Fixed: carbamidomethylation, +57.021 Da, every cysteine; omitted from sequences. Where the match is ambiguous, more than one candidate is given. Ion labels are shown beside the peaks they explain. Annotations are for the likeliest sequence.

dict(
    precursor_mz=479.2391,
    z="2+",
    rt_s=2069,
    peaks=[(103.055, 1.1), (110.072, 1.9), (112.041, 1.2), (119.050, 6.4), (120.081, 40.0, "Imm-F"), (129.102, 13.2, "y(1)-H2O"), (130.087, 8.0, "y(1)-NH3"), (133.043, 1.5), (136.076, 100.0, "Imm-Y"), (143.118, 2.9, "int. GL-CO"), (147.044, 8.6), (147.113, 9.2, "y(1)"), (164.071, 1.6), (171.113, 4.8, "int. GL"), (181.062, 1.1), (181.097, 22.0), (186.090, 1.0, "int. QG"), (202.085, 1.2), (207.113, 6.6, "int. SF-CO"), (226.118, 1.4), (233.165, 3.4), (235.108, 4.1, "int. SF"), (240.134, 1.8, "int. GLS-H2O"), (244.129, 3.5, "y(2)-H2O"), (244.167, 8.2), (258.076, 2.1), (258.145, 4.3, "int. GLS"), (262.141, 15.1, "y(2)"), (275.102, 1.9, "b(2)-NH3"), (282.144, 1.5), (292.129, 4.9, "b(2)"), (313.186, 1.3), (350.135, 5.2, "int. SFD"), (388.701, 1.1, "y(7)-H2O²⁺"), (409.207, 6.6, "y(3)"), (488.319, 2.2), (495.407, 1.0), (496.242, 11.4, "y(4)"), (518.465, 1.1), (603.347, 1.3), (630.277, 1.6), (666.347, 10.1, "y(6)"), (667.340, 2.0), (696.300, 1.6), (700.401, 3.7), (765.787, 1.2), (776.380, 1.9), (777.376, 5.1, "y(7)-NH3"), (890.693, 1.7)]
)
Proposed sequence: YQGLSFDK
Match probability: 0.99
Lower-ranked matches: none found
Calculated mass: 956.4603 Da | Precursor mass error: +3.4 ppm | Intensity explained: 76% | Bond coverage: 5 of 7 | Source protein: Phosphonate-transporting ATPase (TPE_0414, S5ZS69) | Position in protein: 114-121

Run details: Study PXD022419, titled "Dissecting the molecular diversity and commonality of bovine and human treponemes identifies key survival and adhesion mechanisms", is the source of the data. The sample: organism: Treponema pedis; material: cell pellet. The proteins had been digested by trypsin. Data acquired on Q Exactive.